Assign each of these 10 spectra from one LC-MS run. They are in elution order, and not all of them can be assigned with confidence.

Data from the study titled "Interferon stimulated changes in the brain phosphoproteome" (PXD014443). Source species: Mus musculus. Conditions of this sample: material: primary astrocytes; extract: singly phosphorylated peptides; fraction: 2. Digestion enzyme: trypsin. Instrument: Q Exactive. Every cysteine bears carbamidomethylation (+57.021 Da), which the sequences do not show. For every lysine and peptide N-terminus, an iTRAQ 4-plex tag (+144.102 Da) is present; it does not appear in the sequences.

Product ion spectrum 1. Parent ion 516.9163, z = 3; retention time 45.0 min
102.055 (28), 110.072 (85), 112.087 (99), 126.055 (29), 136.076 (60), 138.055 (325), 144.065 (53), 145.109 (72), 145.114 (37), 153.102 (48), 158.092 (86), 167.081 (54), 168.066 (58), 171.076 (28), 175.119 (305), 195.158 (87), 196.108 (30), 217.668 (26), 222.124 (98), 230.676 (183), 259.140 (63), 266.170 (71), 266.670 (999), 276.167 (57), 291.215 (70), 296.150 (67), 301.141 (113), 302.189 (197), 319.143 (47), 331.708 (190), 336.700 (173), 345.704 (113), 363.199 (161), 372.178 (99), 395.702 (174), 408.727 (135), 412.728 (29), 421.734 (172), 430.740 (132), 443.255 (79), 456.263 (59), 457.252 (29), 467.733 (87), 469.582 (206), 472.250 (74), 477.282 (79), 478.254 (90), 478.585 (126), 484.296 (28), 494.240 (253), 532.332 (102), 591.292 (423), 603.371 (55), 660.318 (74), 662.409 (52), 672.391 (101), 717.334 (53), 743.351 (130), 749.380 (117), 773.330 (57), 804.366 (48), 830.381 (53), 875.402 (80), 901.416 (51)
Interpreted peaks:
175.119 → y1 +R
276.167 → y2 +T
363.199 → y3 +S
494.240 → y4 +M
591.292 → y5 +P
296.150 → y5++
532.332 → b2 +KD
266.670 → b2++
603.371 → b3 +A
302.189 → b3++
345.704 → b4++ +S
158.092 → y1-NH3
259.140 → y2-NH3
660.318 → y6-H3PO4
672.391 → b4-H2O
336.700 → b4-H2O++
430.740 → b6-H3PO4++
112.087 → Imm-R-NH3
145.109 → whole tag
Peptide: KDASTS(ph)PMSTR
Estimated confidence: 0.90
Next best: KDAS(ph)TSPMSTR (0.10)
Positional isomers that this scan does not fully resolve.
Molecular formula: C54[13C]6H106N17[15N]2O24PS | Precursor error: +0.8 ppm

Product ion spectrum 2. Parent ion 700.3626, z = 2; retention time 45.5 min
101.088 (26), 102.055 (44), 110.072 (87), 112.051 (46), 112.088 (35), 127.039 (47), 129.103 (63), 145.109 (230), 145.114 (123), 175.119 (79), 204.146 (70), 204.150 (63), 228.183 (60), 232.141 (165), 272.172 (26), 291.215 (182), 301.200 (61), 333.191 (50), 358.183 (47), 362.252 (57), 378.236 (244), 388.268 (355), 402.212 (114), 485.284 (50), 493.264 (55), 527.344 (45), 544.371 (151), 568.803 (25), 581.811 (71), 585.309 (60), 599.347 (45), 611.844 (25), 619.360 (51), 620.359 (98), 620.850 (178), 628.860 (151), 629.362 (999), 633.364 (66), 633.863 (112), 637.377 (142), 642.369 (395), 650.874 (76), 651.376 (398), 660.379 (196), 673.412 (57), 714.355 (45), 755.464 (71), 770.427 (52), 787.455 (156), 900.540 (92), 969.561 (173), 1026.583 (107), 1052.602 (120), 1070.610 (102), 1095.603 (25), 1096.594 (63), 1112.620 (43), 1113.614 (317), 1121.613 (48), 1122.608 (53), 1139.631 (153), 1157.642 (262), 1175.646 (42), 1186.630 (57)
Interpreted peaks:
291.215 → y1 +K
388.268 → y2 +P
544.371 → y3 +R
673.412 → y4 +E
787.455 → y5 +N
900.540 → y6 +L
232.141 → b1 +S
333.191 → b2 +T
527.344 → y3-NH3
770.427 → y5-NH3
969.561 → y7-H3PO4
485.284 → y7-H3PO4++
1070.610 → y8-H3PO4
402.212 → b3-H3PO4
204.146 → a1
651.376 → p-H3PO4++
102.055 → Imm-E
112.088 → Imm-R-NH3
145.109 → whole tag
Peptide: STS(ph)LNERPK
Estimated confidence: 0.99
Molecular formula: C50[13C]6H99N16[15N]2O21P | Precursor error: -0.4 ppm | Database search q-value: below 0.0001

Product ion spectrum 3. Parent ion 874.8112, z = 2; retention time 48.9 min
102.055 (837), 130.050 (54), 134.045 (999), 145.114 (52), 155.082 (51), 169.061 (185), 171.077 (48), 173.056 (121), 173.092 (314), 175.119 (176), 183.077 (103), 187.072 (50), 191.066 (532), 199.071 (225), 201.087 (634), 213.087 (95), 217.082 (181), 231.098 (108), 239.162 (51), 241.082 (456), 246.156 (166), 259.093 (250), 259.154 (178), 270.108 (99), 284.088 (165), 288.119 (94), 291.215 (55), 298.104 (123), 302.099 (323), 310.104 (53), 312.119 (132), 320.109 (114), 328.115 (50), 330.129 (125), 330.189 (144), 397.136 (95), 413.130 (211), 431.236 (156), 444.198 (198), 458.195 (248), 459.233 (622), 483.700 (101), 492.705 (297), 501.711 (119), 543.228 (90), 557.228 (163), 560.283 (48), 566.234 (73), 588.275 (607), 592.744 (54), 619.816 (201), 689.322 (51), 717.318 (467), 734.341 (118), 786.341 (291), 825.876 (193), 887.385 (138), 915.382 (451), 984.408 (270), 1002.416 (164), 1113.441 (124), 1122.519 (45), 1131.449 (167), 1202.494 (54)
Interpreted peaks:
134.045 → y1 +D
191.066 → y2 +G
320.109 → y3 +E
259.154 → b1 +N
330.189 → b2 +A
459.233 → b3 +E
588.275 → b4 +E
717.318 → b5 +E
173.056 → y2-H2O
302.099 → y3-H2O
786.341 → b6-H3PO4
915.382 → b7-H3PO4
1002.416 → b8-H3PO4
1131.449 → b9-H3PO4
1202.494 → b10-H3PO4
431.236 → a3
560.283 → a4
689.322 → a5
169.061 → internal-EG-H2O
173.092 → internal-AE-CO
183.077 → internal-AE-H2O
187.072 → internal-EG
199.071 → internal-ES-H2O
201.087 → internal-AE
217.082 → internal-ES
231.098 → internal-EE-CO
241.082 → internal-EE-H2O
259.093 → internal-EE
270.108 → internal-SEA-H2O
288.119 → internal-SEA
312.119 → internal-AEE-H2O
330.129 → internal-AEE
102.055 → Imm-E
Peptide: NAEEES(ph)ESEAEEGD
Estimated confidence: 0.98
Molecular formula: C61[13C]3H98N16[15N]O38P | Precursor error: +0.6 ppm | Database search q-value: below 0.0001

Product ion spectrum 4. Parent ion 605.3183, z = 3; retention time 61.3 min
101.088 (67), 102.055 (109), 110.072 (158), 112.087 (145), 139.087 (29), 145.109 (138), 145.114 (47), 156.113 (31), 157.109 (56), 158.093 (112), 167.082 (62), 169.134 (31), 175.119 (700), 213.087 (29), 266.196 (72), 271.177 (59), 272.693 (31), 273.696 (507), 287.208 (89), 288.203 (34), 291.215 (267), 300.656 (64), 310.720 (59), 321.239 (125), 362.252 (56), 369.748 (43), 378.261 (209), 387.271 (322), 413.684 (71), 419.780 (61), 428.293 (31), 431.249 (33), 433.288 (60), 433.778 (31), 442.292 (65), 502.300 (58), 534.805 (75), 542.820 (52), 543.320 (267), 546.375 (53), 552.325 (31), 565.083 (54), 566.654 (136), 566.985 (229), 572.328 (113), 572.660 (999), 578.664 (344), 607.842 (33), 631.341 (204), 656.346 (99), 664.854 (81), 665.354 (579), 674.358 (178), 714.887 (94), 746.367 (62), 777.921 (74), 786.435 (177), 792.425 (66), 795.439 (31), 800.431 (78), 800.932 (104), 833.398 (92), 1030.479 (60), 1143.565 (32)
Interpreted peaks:
175.119 → y1 +R
288.203 → y2 +I
387.271 → y3 +V
502.300 → y4 +D
631.341 → y5 +E
746.367 → y6 +D
833.398 → y7 +S
287.208 → b2++ +KR
157.109 → y1-H2O
158.093 → y1-NH3
271.177 → y2-NH3
1030.479 → y9-H3PO4
1143.565 → y10-H3PO4
378.261 → b4-H3PO4++
442.292 → b5-H3PO4++
543.320 → b7-H3PO4++
607.842 → b8-H3PO4++
665.354 → b9-H3PO4++
714.887 → b10-H3PO4++
572.660 → p-H3PO4+++
102.055 → Imm-E
112.087 → Imm-R-NH3
145.109 → whole tag
Peptide: KRLS(ph)QSDEDVIR
Estimated confidence: 0.99
Molecular formula: C67[13C]6H129N22[15N]2O27P | Precursor error: -0.4 ppm

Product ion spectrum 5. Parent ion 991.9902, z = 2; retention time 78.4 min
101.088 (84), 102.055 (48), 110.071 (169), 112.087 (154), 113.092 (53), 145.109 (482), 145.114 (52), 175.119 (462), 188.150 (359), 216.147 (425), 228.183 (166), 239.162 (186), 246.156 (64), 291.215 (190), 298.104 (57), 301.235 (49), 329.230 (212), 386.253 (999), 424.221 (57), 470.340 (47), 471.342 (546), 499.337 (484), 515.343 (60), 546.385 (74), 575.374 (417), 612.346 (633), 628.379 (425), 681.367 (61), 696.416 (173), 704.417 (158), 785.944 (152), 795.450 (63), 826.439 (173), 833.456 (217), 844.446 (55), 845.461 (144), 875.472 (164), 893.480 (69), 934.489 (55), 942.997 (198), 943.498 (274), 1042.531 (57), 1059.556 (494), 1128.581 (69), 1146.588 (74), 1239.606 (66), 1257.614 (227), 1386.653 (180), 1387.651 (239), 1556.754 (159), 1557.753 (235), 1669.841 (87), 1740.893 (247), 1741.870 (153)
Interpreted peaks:
175.119 → y1 +R
246.156 → y2 +A
575.374 → y4 +GK
704.417 → y5 +E
833.456 → y6 +E
1059.556 → y8 +PE
216.147 → b1 +A
329.230 → b2 +L
386.253 → b3 +G
499.337 → b4 +L
628.379 → b5 +E
1042.531 → y8-NH3
1128.581 → y9-H3PO4
1257.614 → y10-H3PO4
1386.653 → y11-H3PO4
1556.754 → y13-H3PO4
1669.841 → y14-H3PO4
826.439 → b7-H3PO4
188.150 → a1
301.235 → a2
471.342 → a4
942.997 → p-H3PO4++
102.055 → Imm-E
112.087 → Imm-R-NH3
145.109 → whole tag
943.498 → p-H3PO4++ isotope
1387.651 → y11-H3PO4 isotope
1557.753 → y13-H3PO4 isotope
Peptide: ALGLEES(ph)PEEEGKAR
Estimated confidence: 0.99
Molecular formula: C75[13C]6H136N21[15N]2O32P | Precursor error: +2.9 ppm | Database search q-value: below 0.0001

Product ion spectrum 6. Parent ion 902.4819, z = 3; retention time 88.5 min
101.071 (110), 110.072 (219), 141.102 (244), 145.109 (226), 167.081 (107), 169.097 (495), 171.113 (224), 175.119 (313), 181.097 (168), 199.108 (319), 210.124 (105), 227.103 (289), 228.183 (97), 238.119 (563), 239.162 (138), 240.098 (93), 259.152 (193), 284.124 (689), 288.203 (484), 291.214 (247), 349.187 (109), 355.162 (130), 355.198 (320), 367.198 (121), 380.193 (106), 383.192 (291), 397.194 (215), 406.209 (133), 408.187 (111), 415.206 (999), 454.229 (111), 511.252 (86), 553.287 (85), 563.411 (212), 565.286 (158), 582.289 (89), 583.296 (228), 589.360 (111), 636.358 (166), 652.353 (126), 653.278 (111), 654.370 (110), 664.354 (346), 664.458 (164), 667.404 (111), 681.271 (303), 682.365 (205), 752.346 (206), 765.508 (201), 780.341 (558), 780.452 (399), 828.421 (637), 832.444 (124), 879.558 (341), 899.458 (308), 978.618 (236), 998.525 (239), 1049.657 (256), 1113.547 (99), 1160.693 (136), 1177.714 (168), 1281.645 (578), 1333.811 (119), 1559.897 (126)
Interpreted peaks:
291.214 → y1 +K
563.411 → y2 +K
664.458 → y3 +T
765.508 → y4 +T
879.558 → y5 +N
978.618 → y6 +V
1049.657 → y7 +A
1177.714 → y8 +Q
589.360 → y8++
1333.811 → y10 +GV
667.404 → y10++
1559.897 → y12 +PE
780.452 → y12++
259.152 → b1 +N
681.271 → b5
780.341 → b6 +V
1160.693 → y8-NH3
415.206 → b3-H3PO4
583.296 → b5-H3PO4
682.365 → b6-H3PO4
653.278 → a5
752.346 → a6
284.124 → internal-PEG
367.198 → internal-PAPT
383.192 → internal-PEGV
511.252 → internal-PEGVQ
582.289 → internal-PEGVQA
101.071 → Imm-Q
145.109 → whole tag
Peptide: NSS(ph)PAVPAPTPEGVQAVNTTKK
Estimated confidence: 0.85
Next best: NS(ph)SPAVPAPTPEGVQAVNTTKK (0.10)
Positional isomers that this scan does not fully resolve.
Molecular formula: C106[13C]9H194N30[15N]3O39P | Precursor error: +2.8 ppm | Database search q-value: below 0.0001

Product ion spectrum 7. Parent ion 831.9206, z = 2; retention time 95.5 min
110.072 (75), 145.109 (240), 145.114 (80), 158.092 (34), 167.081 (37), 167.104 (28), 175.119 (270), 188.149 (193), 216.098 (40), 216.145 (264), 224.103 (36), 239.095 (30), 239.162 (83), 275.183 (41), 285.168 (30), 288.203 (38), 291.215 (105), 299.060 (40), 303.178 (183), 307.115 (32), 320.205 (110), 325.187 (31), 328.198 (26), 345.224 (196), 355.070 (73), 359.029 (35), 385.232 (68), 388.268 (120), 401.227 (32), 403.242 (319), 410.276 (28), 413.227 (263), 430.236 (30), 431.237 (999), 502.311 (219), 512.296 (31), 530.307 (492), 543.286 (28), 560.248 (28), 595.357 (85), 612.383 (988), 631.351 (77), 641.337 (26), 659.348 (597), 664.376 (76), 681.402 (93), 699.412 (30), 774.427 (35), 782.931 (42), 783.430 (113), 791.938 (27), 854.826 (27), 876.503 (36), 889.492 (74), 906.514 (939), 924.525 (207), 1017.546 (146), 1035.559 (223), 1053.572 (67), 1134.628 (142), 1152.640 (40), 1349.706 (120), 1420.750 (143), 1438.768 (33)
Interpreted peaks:
175.119 → y1 +R
288.203 → y2 +L
345.224 → y3 +G
612.383 → y6 +PGL
216.145 → b1 +A
303.178 → b2 +S
431.237 → b3 +Q
530.307 → b4 +V
659.348 → b5 +E
158.092 → y1-NH3
328.198 → y3-NH3
595.357 → y6-NH3
681.402 → y7-H3PO4
906.514 → y9-H3PO4
1035.559 → y10-H3PO4
1134.628 → y11-H3PO4
1349.706 → y13-H3PO4
285.168 → b2-H2O
413.227 → b3-H2O
512.296 → b4-H2O
641.337 → b5-H2O
188.149 → a1
275.183 → a2
403.242 → a3
502.311 → a4
631.351 → a5
782.931 → p-H3PO4++
216.098 → internal-SQ
325.187 → internal-PGLG
145.109 → whole tag
Peptide: ASQVEPQS(ph)PGLGLR
Estimated confidence: 0.99
Molecular formula: C65[13C]3H116N20[15N]O25P | Precursor error: +0.4 ppm

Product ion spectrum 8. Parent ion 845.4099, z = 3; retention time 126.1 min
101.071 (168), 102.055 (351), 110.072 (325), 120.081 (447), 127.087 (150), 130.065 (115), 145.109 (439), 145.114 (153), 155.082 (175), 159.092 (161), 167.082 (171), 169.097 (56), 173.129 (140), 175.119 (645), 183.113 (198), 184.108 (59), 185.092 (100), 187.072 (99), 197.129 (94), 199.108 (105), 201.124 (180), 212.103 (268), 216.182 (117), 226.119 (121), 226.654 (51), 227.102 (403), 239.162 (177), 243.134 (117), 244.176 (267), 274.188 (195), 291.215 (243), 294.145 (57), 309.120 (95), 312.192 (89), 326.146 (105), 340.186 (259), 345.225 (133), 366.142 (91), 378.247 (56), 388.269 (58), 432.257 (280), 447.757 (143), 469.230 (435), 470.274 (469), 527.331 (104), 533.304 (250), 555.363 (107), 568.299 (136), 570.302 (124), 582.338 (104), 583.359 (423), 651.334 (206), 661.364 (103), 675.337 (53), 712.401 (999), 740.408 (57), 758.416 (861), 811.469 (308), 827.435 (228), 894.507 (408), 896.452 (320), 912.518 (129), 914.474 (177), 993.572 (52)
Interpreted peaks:
175.119 → y1 +R
274.188 → y2 +V
345.225 → y3 +A
432.257 → y4 +S
533.304 → y5 +T
661.364 → y6 +Q
758.416 → y7 +P
244.176 → b1 +V
470.274 → b3 +PE
583.359 → b4 +I
712.401 → b5 +E
811.469 → b6 +V
912.518 → b7 +T
740.408 → y7-H2O
827.435 → y8-H3PO4
914.474 → y9-H3PO4
894.507 → b7-H2O
993.572 → b8-H2O
216.182 → a1
555.363 → a4
127.087 → internal-GP-CO
155.082 → internal-GP
173.129 → internal-VT-CO
183.113 → internal-VT-H2O
184.108 → internal-PN-CO
187.072 → internal-EG
199.108 → internal-PE-CO
201.124 → internal-VT
212.103 → internal-PN
226.119 → internal-PQ
227.102 → internal-PE
243.134 → internal-EI
326.146 → internal-PNN
340.186 → internal-PEI
469.230 → internal-PEIE
568.299 → internal-PEIEV
101.071 → Imm-Q
102.055 → Imm-E
145.109 → whole tag
Peptide: VPEIEVTVEGPNNSS(ph)PQTSAVR
Estimated confidence: 0.95
Molecular formula: C101[13C]3H173N29[15N]O41P | Precursor error: -4.1 ppm

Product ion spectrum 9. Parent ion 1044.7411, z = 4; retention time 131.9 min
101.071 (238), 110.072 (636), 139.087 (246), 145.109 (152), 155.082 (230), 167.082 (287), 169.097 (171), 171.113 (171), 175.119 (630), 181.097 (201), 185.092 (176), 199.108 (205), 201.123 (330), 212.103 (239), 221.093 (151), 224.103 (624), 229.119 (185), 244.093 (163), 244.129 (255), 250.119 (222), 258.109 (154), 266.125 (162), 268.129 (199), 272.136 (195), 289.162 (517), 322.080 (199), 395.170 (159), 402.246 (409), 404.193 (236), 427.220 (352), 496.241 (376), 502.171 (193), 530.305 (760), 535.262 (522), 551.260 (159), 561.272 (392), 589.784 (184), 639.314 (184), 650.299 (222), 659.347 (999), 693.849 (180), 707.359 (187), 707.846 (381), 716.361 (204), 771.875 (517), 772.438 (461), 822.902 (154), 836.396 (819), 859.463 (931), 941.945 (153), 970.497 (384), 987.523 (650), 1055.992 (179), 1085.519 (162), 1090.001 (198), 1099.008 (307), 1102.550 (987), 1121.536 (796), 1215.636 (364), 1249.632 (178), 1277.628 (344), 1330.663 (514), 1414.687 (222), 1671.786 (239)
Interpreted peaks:
175.119 → y1 +R
289.162 → y2 +N
402.246 → y3 +L
530.305 → y4 +Q
659.347 → y5 +E
772.438 → y6 +I
859.463 → y7 +S
987.523 → y8 +Q
1102.550 → y9 +D
1215.636 → y10 +I
1330.663 → y11 +D
535.262 → b3 +FQD
707.359 → b11++
272.136 → y2-NH3
970.497 → y8-NH3
1085.519 → y9-NH3
155.082 → internal-PG
167.082 → internal-SP-H2O
171.113 → internal-PT-CO
181.097 → internal-PT-H2O
185.092 → internal-SP
199.108 → internal-PT
201.123 → internal-VT
212.103 → internal-PN
229.119 → internal-LD
244.093 → internal-QD
258.109 → internal-QE
266.125 → internal-HQ
322.080 → internal-S(ph)PG
395.170 → internal-HQE
427.220 → internal-PTLD
101.071 → Imm-Q
110.072 → Imm-H
145.109 → whole tag
Peptide: FQDDRVTNGVHQEPNTGSS(ph)PGSPTLDIDQSIEQLNR
Estimated confidence: 0.40
Next best: FQDDRVTNGVHQEPNTGSSPGS(ph)PTLDIDQSIEQLNR (0.25); FQDDRVTNGVHQEPNTGS(ph)SPGSPTLDIDQSIEQLNR (0.10); FQDDRVTNGVHQEPNT(ph)GSSPGSPTLDIDQSIEQLNR (0.05)
Positional isomers that this scan does not fully resolve.

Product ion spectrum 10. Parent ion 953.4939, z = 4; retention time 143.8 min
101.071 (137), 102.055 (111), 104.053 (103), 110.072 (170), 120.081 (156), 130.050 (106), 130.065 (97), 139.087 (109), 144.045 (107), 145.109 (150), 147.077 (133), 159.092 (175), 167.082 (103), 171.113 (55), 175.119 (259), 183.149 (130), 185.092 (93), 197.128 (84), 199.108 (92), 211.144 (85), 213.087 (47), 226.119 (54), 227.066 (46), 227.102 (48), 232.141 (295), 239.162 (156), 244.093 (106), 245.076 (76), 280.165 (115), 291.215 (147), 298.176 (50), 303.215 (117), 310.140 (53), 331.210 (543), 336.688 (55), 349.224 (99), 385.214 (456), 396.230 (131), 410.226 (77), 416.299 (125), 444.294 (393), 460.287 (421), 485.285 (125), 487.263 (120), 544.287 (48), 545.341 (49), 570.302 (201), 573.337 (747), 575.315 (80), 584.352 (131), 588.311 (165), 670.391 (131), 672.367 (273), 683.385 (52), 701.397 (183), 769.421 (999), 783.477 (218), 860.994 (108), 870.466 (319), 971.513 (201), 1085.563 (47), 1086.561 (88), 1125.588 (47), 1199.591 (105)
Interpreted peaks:
175.119 → y1 +R
460.287 → y4 +ALT
575.315 → y5 +D
672.367 → y6 +P
336.688 → y6++
769.421 → y7 +P
385.214 → y7++
870.466 → y8 +T
971.513 → y9 +T
1085.563 → y10 +N
1199.591 → y11 +N
232.141 → b1 +S
331.210 → b2 +V
444.294 → b3 +I
573.337 → b4 +E
670.391 → b5 +P
783.477 → b6 +L
303.215 → a2
416.299 → a3
545.341 → a4
167.082 → internal-SP-H2O
171.113 → internal-VA
183.149 → internal-PL-CO
185.092 → internal-SP
197.128 → internal-PV
199.108 → internal-PT
211.144 → internal-PL
213.087 → internal-PD
227.102 → internal-EP
244.093 → internal-EN
280.165 → internal-SPI-H2O
298.176 → internal-SPI
310.140 → internal-PPD
102.055 → Imm-E
145.109 → whole tag
Peptide: SVIEPLPVT(ph)PTRDVATSPISPTENNTTPPDALTR
Estimated confidence: 0.40
Next best: SVIEPLPVTPTRDVATS(ph)PISPTENNTTPPDALTR (0.25); SVIEPLPVTPTRDVATSPIS(ph)PTENNTTPPDALTR (0.15)
Positional isomers that this scan does not fully resolve.